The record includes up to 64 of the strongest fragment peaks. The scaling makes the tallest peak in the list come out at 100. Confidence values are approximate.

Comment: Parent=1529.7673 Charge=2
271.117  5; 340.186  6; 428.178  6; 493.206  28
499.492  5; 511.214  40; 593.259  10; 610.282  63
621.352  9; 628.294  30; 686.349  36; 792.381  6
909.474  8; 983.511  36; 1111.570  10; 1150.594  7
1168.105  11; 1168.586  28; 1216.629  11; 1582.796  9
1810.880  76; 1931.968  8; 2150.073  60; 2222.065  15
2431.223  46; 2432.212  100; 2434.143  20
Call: NPESTVPIAPELPPSTSTEQPVTPEPTSR, probable, 90%
Modifications: none; Chemical formula: C132H212N34O49; Error: +1.9 ppm; Intensity explained: 75%; Bonds covered: 7 of 28; From protein: Mediator of DNA damage checkpoint protein 1 (MDC1, Q14676); Residues: 1362-1390; Stretches of unproven order: N1-S4, T5-V6, P7-A9, P10-L12, P13-E19, P21-T23, P24-R29
Interpreted peaks: 686.349 is y(6), 983.511 is y(9), 1111.570 is y(10), 1810.880 is y(17), 2150.073 is y(20), 2431.223 is y(23), 428.178 is b(4), 628.294 is b(6), 909.474 is b(9), 511.214 is b(5)-H2O, 610.282 is b(6)-H2O, 340.186 is internal-PEL, 2432.212 is y(23) isotope

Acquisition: Sample: Homo sapiens. Experimental condition: strain: U2OS; treatment: hydroxyurea; time: 24 h; extract: His10-SUMO-2 conjugate purification (denaturing). The protein sample was treated with trypsin for digestion. Note that fragmentation was by HCD.